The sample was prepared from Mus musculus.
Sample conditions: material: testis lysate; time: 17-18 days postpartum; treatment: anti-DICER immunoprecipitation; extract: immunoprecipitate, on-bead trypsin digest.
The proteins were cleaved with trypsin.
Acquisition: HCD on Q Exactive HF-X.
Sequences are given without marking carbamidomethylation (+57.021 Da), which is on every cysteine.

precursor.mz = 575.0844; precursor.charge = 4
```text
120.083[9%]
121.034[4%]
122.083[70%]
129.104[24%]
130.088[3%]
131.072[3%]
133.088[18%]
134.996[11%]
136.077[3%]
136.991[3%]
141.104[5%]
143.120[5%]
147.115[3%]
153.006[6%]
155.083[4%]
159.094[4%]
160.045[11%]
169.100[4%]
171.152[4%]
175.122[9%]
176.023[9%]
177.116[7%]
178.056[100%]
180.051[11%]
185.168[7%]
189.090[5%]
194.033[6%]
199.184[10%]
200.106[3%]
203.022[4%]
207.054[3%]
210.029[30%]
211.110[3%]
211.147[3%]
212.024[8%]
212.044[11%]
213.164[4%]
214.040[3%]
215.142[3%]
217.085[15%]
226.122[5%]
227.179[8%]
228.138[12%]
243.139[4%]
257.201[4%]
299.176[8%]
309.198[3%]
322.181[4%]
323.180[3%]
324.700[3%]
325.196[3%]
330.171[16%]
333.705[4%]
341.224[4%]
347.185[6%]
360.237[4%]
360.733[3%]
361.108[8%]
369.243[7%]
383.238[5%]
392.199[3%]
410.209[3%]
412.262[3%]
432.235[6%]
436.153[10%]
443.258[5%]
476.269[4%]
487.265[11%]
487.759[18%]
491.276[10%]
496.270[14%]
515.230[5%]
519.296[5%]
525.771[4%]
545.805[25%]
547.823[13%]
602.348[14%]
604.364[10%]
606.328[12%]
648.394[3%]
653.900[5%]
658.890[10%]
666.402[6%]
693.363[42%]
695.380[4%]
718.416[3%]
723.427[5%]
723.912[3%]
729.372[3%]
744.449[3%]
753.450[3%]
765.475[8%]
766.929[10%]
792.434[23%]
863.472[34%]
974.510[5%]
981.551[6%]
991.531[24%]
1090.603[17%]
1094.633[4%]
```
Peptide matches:
1. KKPAGPSVSELIVQAVSSSKER (prob. 0.90)
Modified residues: none
Error: +14.5 ppm
Share of listed intensity explained: 46%
Precursor neutral mass: 2296.308 Da
Stretches of unproven order: P3-S7, S9-E10, S19-E21
Labelled peaks:
129.104 b2^2
175.122 y1
226.122 int PAG
257.201 b2
299.176 int VQA
324.700 b7-18^2
325.196 b7-17^2
330.171 int SEL
333.705 b7^2
341.224 int IVQ
347.185 y6^2
383.238 b8^2
410.209 int PAGPS
412.262 int IVQA
432.235 y8^2
443.258 int SELI
487.265 y9-18^2
487.759 y9-17^2
491.276 b10^2
496.270 y9^2
519.296 y4
545.805 y10^2
547.823 b11^2
602.348 y11^2
604.364 b12^2
606.328 y5
648.394 b7-18
653.900 b13^2
658.890 y12^2
666.402 b7
693.363 y6
744.449 b15-18^2
753.450 b15^2
765.475 b8
766.929 y14^2
792.434 y7
863.472 y8
974.510 y9-17
981.551 b10
991.531 y9
1090.603 y10
1094.633 b11